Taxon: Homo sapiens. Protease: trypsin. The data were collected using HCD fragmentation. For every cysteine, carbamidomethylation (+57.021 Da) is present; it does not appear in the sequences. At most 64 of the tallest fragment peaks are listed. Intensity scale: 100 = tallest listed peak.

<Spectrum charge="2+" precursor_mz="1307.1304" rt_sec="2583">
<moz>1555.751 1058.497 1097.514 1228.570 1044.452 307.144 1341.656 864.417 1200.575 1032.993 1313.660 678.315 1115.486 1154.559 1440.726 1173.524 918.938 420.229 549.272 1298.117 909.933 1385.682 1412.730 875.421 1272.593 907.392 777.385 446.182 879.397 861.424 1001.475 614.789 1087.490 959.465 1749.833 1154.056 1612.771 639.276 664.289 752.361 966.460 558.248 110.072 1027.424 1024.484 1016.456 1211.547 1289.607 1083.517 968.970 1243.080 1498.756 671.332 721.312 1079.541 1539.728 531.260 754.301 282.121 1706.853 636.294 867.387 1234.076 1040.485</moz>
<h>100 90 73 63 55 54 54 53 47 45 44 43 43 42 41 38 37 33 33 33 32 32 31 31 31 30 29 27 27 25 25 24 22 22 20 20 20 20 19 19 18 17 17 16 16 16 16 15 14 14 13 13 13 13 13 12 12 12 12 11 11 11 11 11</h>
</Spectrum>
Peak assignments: 307.144 = y2 | 420.229 = y3 | 549.272 = y4 | 678.315 = y5 | 777.385 = y6 | 864.417 = y7 | 1001.475 = y8 | 1058.497 = y9 | 1173.524 = y10 | 1272.593 = y11 | 1385.682 = y12 | 1498.756 = y13 | 1706.853 = y15 | 446.182 = b3 | 664.289 = b5 | 721.312 = b6 | 907.392 = b7 | 1044.452 = b8 | 1115.486 = b9 | 1228.570 = b10 | 1341.656 = b11 | 671.332 = b11^2+ | 1440.726 = b12 | 1555.751 = b13 | 1612.771 = b14 | 1749.833 = b15 | 875.421 = b15^2+ | 918.938 = b16^2+ | 1032.993 = b18^2+ | 1097.514 = b19^2+ | 1154.056 = b20^2+ | 1234.076 = b21^2+ | 531.260 = y4-H2O | 1040.485 = y9-H2O | 1027.424 = b8-NH3 | 1211.547 = b10-NH3 | 909.933 = b16-H2O^2+ | 959.465 = b17-H2O^2+ | 1024.484 = b18-NH3^2+ | 636.294 = a5 | 879.397 = a7 | 1016.456 = a8 | 1087.490 = a9 | 1200.575 = a10 | 1313.660 = a11 | 1412.730 = a12 | 1298.117 = precursor-H2O^2+ | 282.121 = internal GHS | 110.072 = H immonium | 1154.559 = b20^2+ isotope
Call: RCEAFGWHAIIVDGHSVEELCK
Confidence: firm, 99%
Runners-up: none close
Formula: C114H173N33O34S2 | Monoisotopic mass: 2612.2264 Da | Precursor error: +7.6 ppm | Cleavages seen: 18 of 21 | Precursor neutral mass: 2612.246 Da | Order taken from the database: R1-E3, A4-F5